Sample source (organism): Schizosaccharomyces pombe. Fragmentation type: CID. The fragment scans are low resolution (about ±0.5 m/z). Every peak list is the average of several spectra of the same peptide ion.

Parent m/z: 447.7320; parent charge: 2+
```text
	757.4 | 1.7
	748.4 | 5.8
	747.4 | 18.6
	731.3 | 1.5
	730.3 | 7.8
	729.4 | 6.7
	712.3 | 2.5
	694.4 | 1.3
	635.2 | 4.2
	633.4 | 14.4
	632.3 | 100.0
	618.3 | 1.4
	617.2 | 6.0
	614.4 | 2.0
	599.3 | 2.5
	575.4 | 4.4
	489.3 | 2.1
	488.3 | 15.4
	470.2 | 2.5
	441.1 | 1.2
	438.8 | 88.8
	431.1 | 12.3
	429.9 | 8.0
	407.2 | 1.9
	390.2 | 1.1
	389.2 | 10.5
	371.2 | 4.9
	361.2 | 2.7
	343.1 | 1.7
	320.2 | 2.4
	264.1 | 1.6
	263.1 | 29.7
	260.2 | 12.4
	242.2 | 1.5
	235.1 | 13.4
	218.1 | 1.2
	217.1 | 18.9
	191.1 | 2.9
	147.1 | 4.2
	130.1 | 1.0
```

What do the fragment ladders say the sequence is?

The precursor ion (m/z 447.7320, charge 2+) has a neutral mass of 893.449 Da.

From the C-terminus, the y series, with water plus one proton (19.018) as its origin:
y1 147.1: +128.1 = K/Q
y2 260.2: +113.1 = L/I
y3 389.2: +129.0 = E
y4 488.3: +99.1 = V
y5 575.4: +87.1 = S
y6 632.3: +56.9 = G
y7 747.4: +115.1 = D
The gap from the last y ion to the whole peptide (MH+) is 147.1, which corresponds to F

Start at 1.007 (a proton) and follow the b series from the N-terminus:
b2 263.1: +262.1 = a gap consistent with D + F, or D + M(+15.99), or M + M, or V + Y
b3 320.2: +57.1 = G
b4 407.2: +87.0 = S
b6 635.2: +228.0 = a gap consistent with D + L/I, or E + V, or M + P, or N + N
Beyond the last b ion, up to the whole peptide (MH+, less water): 241.2 = a gap consistent with K/Q + L/I

Calculated mass 893.449 Da; matched peptide FDGSVEIK. Telling L from I or K from Q takes more than these masses.

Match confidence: confident, 99%
Labelled peaks: 147.1 is y(1); 260.2 is y(2); 389.2 is y(3); 488.3 is y(4); 575.4 is y(5); 632.3 is y(6); 747.4 is y(7); 263.1 is b(2); 320.2 is b(3); 407.2 is b(4); 635.2 is b(6); 371.2 is y(3)-H2O; 470.2 is y(4)-H2O; 614.4 is y(6)-H2O; 729.4 is y(7)-H2O; 617.2 is b(6)-H2O; 235.1 is a(2); 438.8 is p-H2O++; 390.2 is y(3) isotope; 489.3 is y(4) isotope; 618.3 is b(6)-H2O isotope; 633.4 is y(6) isotope